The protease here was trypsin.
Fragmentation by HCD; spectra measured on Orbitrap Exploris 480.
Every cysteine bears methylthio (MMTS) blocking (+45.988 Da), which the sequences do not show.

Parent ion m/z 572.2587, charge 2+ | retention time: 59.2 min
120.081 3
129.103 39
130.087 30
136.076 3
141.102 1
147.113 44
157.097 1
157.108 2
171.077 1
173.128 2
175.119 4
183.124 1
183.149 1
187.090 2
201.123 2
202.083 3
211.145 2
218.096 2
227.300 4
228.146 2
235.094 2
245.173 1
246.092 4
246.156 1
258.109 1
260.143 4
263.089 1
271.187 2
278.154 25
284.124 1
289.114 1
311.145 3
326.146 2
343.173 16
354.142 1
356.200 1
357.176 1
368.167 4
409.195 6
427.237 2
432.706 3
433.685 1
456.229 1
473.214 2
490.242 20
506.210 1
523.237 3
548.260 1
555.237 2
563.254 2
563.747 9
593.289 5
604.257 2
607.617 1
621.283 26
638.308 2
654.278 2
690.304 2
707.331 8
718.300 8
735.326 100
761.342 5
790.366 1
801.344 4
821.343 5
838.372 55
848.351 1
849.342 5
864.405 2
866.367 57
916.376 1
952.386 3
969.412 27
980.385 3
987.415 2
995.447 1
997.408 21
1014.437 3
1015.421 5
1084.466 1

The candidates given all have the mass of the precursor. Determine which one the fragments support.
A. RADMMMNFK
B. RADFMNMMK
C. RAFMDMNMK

B
Totals of matched b and y ions: 7 for A, 18 for B and 11 for C.

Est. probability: 99%
Fragment annotation: 147.113 y1, 278.154 y2, 409.195 y3, 523.237 y4, 654.278 y5, 801.344 y6, 916.376 y7, 987.415 y8, 228.146 b2, 343.173 b3, 490.242 b4, 621.283 b5, 311.145 b5++, 735.326 b6, 368.167 b6++, 866.367 b7, 433.685 b7++, 997.408 b8, 129.103 y1-H2O, 130.087 y1-NH3, 260.143 y2-H2O, 506.210 y4-NH3, 326.146 b3-NH3, 473.214 b4-NH3, 604.257 b5-NH3, 718.300 b6-NH3, 848.351 b7-H2O, 849.342 b7-NH3, 980.385 b8-NH3, 593.289 a5, 707.331 a6, 838.372 a7, 969.412 a8, 563.254 prec-H2O++, 563.747 prec-NH3++, 218.096 internal-MN-CO, 235.094 internal-MM-CO, 246.092 internal-MN, 263.089 internal-MM, 120.081 immonium F